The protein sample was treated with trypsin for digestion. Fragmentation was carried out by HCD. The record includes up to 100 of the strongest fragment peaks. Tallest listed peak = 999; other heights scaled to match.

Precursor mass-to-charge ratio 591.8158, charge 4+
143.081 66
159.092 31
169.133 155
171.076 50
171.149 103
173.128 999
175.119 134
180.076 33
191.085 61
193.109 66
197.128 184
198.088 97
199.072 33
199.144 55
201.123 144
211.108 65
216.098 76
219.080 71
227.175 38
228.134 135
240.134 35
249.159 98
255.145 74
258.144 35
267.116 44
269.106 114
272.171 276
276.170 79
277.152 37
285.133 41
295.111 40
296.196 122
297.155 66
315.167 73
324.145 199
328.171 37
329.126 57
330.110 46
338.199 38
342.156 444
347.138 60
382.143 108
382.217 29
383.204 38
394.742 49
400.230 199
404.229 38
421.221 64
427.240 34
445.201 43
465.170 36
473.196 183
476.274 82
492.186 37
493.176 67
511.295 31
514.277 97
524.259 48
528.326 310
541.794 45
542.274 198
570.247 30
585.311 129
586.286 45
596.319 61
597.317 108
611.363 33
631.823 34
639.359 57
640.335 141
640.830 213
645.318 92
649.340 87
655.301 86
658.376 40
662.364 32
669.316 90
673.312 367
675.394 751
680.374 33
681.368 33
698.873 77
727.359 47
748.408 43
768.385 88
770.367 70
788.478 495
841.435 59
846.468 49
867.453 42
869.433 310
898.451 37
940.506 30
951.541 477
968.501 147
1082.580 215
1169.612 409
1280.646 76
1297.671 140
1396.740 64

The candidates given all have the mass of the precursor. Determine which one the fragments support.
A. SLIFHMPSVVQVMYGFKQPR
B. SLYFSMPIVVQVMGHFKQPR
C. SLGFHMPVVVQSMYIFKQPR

SLGFHMPVVVQSMYIFKQPR (C). Ion types: b and y; matched: 8 for A, 8 for B and 27 for C.

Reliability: almost certain, 99%
Matched peaks: int PV-CO (169.13), int VV-CO (171.15), a2 (173.13), y1 (175.12), int SM-CO (191.09), int PV (197.13), int QS-H2O (198.09), int VV (199.14), b2 (201.12), int QS (216.10), int SM (219.08), int VQ (228.13), b3-H2O (240.13), int YI-CO (249.16), y2-NH3 (255.15), b3 (258.14), int MY-CO (267.12), int HM (269.11), y2 (272.17), int FK (276.17), int YI (277.15), int FH (285.13), int MY (295.11), int PVV (296.20), int VQS-H2O (297.16), int VQS (315.17), int MPV (328.17), int QSM-H2O (329.13), y5++ (338.20), int GFH (342.16), int QSM (347.14), int SMY (382.14), y3-H2O (382.22), y3-NH3 (383.20), y6++ (394.74), y3 (400.23), int FKQ (404.23), int MPVV (427.24), int GFHM (473.20), y7++ (476.27), y4-NH3 (511.30), a5 (514.28), b5-H2O (524.26), y4 (528.33), y8++ (541.79), b5 (542.27), y9++ (585.31), y10-H2O++ (640.34), y10-NH3++ (640.83), a6 (645.32), y10++ (649.34), b6-H2O (655.30), b6 (673.31), y5 (675.39), y11++ (698.87), y12++ (748.41), b7 (770.37), y6 (788.48), a8 (841.44), y14++ (846.47), b8 (869.43), a9 (940.51), y7 (951.54), b9 (968.50), y8 (1082.58), y9 (1169.61), y10-NH3 (1280.65), y10 (1297.67), y11 (1396.74)